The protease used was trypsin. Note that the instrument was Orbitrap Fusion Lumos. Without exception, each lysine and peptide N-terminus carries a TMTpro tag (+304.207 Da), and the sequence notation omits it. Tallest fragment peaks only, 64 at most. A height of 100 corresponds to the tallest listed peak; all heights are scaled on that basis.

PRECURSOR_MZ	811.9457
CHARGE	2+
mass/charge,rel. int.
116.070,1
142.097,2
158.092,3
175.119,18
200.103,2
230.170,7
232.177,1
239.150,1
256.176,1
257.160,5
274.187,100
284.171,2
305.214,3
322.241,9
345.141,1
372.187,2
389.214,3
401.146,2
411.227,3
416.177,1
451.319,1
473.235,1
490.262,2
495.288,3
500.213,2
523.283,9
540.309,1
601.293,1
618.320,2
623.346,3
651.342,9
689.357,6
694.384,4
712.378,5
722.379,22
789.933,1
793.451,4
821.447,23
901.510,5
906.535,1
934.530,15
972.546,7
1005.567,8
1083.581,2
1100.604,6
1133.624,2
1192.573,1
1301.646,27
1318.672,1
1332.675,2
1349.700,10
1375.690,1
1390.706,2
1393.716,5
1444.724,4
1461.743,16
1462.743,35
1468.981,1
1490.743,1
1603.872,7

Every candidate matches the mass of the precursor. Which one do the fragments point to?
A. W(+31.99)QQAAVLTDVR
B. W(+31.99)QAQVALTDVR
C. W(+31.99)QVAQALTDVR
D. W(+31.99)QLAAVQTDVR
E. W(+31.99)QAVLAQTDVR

E
Matching the b and y ions to the spectrum gives 10 for A, 12 for B, 11 for C, 12 for D and 17 for E.

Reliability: 0.90
Identified fragments: 158.092 (y1-NH3); 175.119 (y1); 200.103 (internal QA); 256.176 (y2-H2O); 257.160 (y2-NH3); 274.187 (y2); 305.214 (tag ion); 345.141 (internal QTD); 372.187 (y3-NH3); 389.214 (y3); 416.177 (internal AQTD); 473.235 (y4-NH3); 490.262 (y4); 495.288 (a1); 523.283 (b1); 601.293 (y5-NH3); 618.320 (y5); 623.346 (a2); 651.342 (b2); 689.357 (y6); 694.384 (a3); 722.379 (b3); 793.451 (a4); 821.447 (b4); 901.510 (y8); 906.535 (a5); 934.530 (b5); 972.546 (y9); 1005.567 (b6); 1083.581 (y10-NH3); 1100.604 (y10); 1133.624 (b7); 1332.675 (b9-NH3); 1349.700 (b9)